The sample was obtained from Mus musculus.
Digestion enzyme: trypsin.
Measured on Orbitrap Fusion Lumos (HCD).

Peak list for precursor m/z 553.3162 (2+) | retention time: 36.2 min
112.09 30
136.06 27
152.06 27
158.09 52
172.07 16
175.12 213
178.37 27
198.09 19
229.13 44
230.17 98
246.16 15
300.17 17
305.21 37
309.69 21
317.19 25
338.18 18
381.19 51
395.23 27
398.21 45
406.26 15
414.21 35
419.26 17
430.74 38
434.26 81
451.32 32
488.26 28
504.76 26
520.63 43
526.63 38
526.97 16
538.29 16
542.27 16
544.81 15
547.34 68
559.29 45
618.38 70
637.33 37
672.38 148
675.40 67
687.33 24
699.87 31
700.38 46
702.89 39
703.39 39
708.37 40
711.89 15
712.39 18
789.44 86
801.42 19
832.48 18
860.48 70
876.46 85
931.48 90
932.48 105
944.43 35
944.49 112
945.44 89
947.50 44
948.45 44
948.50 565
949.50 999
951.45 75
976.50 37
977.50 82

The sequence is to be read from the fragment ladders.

The precursor sits at m/z 553.3162 with charge 2+, so the neutral mass is 1104.618 Da.

In the y series, reading runs from the C-terminus and begins at water plus a proton (19.018):
y1 175.12: +156.10 = R
y2 246.16: +71.04 = A
y3 317.19: +71.03 = A
y5 488.26: +171.07 = a gap (could be G + N, in either order)
y6 559.29: +71.03 = A
y7 672.38: +113.09 = L/I
From the last y ion up to MH+: 433.25 = E with the terminal +304.21

The b ions, taken from the N-terminus, build up from a proton (1.007):
b1 434.26: +433.25 = E with the terminal +304.21
b2 547.34: +113.08 = L/I
b3 618.38: +71.04 = A
b4 675.40: +57.02 = G
b5 789.44: +114.04 = N
b6 860.48: +71.04 = A
Last b ion to whole peptide (MH+, less water): 227.13 = a gap (could be A + R, or L/I + N, or Q + V, in either order)

The sequence assigned to this spectrum is (+304.21)-ELAGNAAR, and its computed mass is 1104.621 Da. Note that the steps do not separate L from I.

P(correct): 99%
Matched peaks:
112.09	Imm-R-NH3
158.09	y1-NH3
175.12	y1
229.13	y2-NH3
246.16	y2
300.17	y3-NH3
305.21	whole tag
317.19	y3
406.26	a1
414.21	y4-NH3
434.26	b1
488.26	y5
542.27	y6-NH3
544.81	prec-NH3++
547.34	b2
559.29	y6
618.38	b3
672.38	y7
675.40	b4
789.44	b5
832.48	a6
860.48	b6